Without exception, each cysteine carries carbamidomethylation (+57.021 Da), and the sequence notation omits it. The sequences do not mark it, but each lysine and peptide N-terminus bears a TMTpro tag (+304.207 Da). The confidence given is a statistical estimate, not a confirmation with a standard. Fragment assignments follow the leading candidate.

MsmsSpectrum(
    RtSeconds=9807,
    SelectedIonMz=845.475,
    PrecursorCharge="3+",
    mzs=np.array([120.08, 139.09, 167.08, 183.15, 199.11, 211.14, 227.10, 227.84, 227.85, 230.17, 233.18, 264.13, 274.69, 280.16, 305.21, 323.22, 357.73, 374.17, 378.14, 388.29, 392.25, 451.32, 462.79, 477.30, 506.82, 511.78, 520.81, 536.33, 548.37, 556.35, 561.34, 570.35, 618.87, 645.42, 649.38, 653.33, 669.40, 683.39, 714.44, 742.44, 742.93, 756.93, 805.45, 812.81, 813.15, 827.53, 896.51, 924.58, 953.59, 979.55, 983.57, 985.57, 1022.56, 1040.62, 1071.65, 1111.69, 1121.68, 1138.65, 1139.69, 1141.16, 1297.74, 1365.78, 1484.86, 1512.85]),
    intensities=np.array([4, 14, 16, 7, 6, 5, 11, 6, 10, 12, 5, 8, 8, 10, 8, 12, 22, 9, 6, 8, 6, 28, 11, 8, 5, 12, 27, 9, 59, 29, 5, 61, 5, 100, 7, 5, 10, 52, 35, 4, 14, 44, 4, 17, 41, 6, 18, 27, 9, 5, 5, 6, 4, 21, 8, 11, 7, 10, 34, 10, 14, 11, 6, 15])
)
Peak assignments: 451.32 y1 +K; 548.37 y2 +P; 274.69 y2^2; 645.42 y3 +P; 323.22 y3^2; 1022.56 y6 +PLS(ph); 511.78 y6^2; 392.25 b1 +S; 953.59 b3 +KE; 477.30 b3^2; 1040.62 b4 +S; 520.81 b4^2; 1139.69 b5 +V; 570.35 b5^2; 618.87 b6^2 +P; 1365.78 b7 +E; 683.39 b7^2; 1512.85 b8 +F; 756.93 b8^2; 805.45 b9^2 +P; 714.44 y4-H3PO4; 357.73 y4-H3PO4^2; 827.53 y5-H3PO4; 924.58 y6-H3PO4; 462.79 y6-H3PO4^2; 1071.65 y7-H3PO4; 536.33 y7-H3PO4^2; 1297.74 y9-H3PO4; 649.38 y9-H3PO4^2; 1121.68 b5-H2O; 561.34 b5-H2O^2; 896.51 b11-H3PO4^2; 1111.69 a5; 1484.86 a8; 812.81 parent-H3PO4^3; 183.15 int(PL-CO); 199.11 int(PE-CO); 211.14 int(PL); 227.10 int(PE); 374.17 int(PEF); 378.14 int(PLS(ph)); 120.08 immonium F; 305.21 tag ion; 813.15 parent-H3PO4^3 iso1
Top candidate: SKESVPEFPLS(ph)PPK
Match probability: 99%
Molecular formula: C95[13C]21H188N19[15N]6O34P
Calculated monoisotopic mass: 2533.4015 Da
Share of listed intensity explained: 81%
Cleavages seen: 11 of 13
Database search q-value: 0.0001
Protein match: Stathmin (STMN1, P16949)
Position in protein: 28-41
Observed mass: 2533.403 Da

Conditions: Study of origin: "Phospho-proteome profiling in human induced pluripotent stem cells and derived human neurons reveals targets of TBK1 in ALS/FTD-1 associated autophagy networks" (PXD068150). Sample source (organism): Homo sapiens. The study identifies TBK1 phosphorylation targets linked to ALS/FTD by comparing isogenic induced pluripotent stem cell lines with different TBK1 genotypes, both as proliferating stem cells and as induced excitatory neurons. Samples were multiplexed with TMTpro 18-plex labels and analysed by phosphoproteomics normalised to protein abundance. Proteins were subjected to digestion with trypsin. The peptide ions were fragmented by HCD.